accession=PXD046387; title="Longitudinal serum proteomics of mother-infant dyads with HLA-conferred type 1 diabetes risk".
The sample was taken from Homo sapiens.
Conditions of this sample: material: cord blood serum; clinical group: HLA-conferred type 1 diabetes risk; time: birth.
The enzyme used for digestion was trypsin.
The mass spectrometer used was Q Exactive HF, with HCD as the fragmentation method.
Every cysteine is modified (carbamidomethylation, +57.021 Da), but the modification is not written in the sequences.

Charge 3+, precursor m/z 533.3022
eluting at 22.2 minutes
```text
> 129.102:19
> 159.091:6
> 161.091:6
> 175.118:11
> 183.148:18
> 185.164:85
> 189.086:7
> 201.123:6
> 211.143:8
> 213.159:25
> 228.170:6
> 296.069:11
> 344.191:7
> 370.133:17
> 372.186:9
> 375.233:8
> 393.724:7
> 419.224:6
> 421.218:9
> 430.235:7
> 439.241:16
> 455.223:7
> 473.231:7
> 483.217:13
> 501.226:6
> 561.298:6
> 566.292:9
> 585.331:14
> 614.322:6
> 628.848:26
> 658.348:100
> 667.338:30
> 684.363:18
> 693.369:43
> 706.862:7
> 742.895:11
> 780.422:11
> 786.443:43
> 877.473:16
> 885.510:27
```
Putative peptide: IVEEERNP(ox)LKNIK
Match probability: 0.35
Neutral mass: 1596.885 Da
Ion assignments:
129.102: y1-H2O
185.164: a2
213.159: b2
628.848: y10^2+
684.363: y11-H2O^2+
693.369: y11^2+
742.895: y12^2+